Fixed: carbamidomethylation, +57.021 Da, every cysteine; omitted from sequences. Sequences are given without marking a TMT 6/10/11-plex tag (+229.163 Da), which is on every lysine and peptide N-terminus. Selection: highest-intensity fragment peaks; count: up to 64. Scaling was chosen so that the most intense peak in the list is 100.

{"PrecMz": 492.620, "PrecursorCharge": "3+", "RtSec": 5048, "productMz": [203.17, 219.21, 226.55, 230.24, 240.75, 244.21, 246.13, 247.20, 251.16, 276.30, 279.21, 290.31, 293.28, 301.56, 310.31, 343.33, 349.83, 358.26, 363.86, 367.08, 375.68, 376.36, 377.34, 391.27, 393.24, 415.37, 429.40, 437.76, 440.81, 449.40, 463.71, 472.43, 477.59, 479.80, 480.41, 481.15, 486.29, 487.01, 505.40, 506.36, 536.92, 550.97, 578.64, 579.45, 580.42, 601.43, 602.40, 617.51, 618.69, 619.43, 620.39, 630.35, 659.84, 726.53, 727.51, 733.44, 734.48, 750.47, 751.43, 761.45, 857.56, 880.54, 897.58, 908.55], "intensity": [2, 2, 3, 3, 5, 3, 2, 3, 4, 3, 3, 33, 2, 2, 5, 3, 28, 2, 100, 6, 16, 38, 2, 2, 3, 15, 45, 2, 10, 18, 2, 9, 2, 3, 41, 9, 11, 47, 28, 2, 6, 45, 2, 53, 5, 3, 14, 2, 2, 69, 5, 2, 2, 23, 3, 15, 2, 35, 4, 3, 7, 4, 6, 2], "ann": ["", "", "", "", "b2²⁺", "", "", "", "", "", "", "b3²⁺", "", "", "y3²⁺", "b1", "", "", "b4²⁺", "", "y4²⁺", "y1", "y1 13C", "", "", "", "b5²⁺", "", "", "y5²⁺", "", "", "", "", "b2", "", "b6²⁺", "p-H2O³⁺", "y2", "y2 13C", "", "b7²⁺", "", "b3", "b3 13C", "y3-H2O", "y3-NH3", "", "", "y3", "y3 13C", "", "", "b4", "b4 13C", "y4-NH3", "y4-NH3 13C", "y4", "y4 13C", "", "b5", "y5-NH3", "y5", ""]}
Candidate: IHVFMNEK [almost certain, 99%]
PTMs: only the fixed ones
Molecular formula: C62[13C]8H112N14[15N]2O16S
Intensity explained: 83%
Cleavages seen: 7 of 7
Observed mass: 1474.838 Da
Order not shown by the fragments: none

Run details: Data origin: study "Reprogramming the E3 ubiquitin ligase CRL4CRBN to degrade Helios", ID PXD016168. The sample material stems from Homo sapiens. Experimental condition: run type: fraction series; strain: Jurkat; material: cells; health: T-cell acute lymphoblastic leukemia cell line; time: 4 hours; tmt channels: vehicle (DMSO) x3, ALV1 1 µM, ALV2 1 µM; fraction: 13. Cleavage enzyme: trypsin. Fragmentation: CID; instrument: Orbitrap Fusion Lumos. Fragment m/z values are accurate only to about 0.5.